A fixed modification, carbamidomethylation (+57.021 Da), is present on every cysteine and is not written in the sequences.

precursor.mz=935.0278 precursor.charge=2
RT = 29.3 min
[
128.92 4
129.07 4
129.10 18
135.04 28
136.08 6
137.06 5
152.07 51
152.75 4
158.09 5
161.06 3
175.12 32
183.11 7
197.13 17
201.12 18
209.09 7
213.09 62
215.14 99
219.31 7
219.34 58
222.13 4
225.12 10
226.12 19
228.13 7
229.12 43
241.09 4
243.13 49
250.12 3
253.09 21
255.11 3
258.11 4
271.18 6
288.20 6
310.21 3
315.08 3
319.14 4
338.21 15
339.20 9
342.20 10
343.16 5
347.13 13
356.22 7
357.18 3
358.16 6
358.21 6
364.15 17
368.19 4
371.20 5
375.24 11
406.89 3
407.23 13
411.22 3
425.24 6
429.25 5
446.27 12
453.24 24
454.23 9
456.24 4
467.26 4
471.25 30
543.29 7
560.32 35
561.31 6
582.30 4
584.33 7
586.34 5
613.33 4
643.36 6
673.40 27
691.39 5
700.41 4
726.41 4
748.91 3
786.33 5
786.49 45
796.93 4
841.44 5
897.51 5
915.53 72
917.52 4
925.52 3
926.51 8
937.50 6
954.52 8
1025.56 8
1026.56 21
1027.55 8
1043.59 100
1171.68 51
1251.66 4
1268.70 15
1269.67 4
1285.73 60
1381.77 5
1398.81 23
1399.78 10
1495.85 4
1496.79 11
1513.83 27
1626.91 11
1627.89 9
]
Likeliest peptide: EILDLNKQELINASIR [very strong]
Modified residues: none; Elemental formula: C81H141N23O27; Explained intensity: 65%; Bond coverage: 14 of 15; Source protein: Acetyl-CoA carboxylase (ACC1, Q00955); Residues: 1244-1259; Neutral mass: 1868.041 Da; Order not shown by the fragments: E1-I2
Peak annotations: y1-NH3 = 158.09, y1 = 175.12, SI-H2O internal = 183.11, SI internal = 201.12, a2 = 215.14, b2-H2O = 225.12, LN internal = 228.13, LD internal = 229.12, b2 = 243.13, QE internal = 258.11, y2-NH3 = 271.18, y2 = 288.20, b3-H2O = 338.21, ILD internal = 342.20, DLN internal = 343.16, b3 = 356.22, y3-NH3 = 358.21, QEL internal = 371.20, y3 = 375.24, y4-NH3 = 429.25, y4 = 446.27, b4-H2O = 453.24, LDLN internal = 456.24, b4 = 471.25, y5-NH3 = 543.29, y5 = 560.32, b5 = 584.33, y10++ = 586.34, y11++ = 643.36, y6 = 673.40, y12-NH3++ = 691.39, y13-NH3++ = 748.91, y7 = 786.49, y8-H2O = 897.51, y8 = 915.53, p-NH3++ = 926.51, b8-NH3 = 937.50, b8 = 954.52, y9-NH3 = 1026.56, y9 = 1043.59, y10 = 1171.68, y11-NH3 = 1268.70, y11 = 1285.73, y12-NH3 = 1381.77, y12 = 1398.81, y13 = 1513.83, y14 = 1626.91

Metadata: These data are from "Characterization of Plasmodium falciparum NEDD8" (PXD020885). The specimen is from Saccharomyces cerevisiae. Digestion was done with trypsin. Spectra were acquired by HCD fragmentation; the instrument was Q Exactive HF.